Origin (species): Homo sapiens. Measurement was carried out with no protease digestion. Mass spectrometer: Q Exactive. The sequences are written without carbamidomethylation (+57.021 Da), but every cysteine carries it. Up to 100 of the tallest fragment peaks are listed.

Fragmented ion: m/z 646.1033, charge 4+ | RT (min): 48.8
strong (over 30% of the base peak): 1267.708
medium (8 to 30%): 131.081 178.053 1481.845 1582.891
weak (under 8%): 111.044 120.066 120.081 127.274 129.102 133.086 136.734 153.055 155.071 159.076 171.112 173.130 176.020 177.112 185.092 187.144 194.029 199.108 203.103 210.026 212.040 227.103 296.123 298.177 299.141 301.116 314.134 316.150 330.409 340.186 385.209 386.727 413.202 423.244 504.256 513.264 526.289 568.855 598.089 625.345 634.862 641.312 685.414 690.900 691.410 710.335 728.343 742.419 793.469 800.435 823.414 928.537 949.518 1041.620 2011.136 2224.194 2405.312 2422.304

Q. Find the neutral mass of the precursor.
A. 2580.384 Da [(m/z − 1.00728) × 4].

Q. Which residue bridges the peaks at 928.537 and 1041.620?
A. Gap of 113.083 observed, consistent with residue mass 113.084 for leucine or isoleucine (L/I).

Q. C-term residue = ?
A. F, phenylalanine.

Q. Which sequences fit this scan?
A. {"SAPTDVLDSLTTIPELKDHLRIF": 0.99}

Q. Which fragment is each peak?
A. F immonium = 120.08 | a2 = 131.08 | b2 = 159.08 | int PT-CO = 171.11 | int TT-H2O = 185.09 | int PT = 199.11 | int TT = 203.10 | int PE = 227.10 | int PTD-H2O = 296.12 | int PTD = 314.13 | int TDV = 316.15 | int IPE = 340.19 | int PTDV = 413.20 | y10 3+ = 423.24 | int PTDVL = 526.29 | int PTDVLD = 641.31 | y5 = 685.41 | y11 2+ = 690.90 | y6 = 800.44 | y7 = 928.54 | y16 2+ = 949.52 | y8 = 1041.62 | y10 = 1267.71 | y12 = 1481.85 | y13 = 1582.89 | y17 = 2011.14 | y21-H2O = 2405.31

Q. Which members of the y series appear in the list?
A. y5, y6, y7, y8, y10, y11, y12, y13, y16 and y17.

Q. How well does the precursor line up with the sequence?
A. Calculation gives m/z 646.1023, hence an error of +1.6 ppm.

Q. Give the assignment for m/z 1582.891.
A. You are looking at y13 at m/z 1582.891, which corresponds to the last 13 residues (TTIPELKDHLRIF), charge 1+.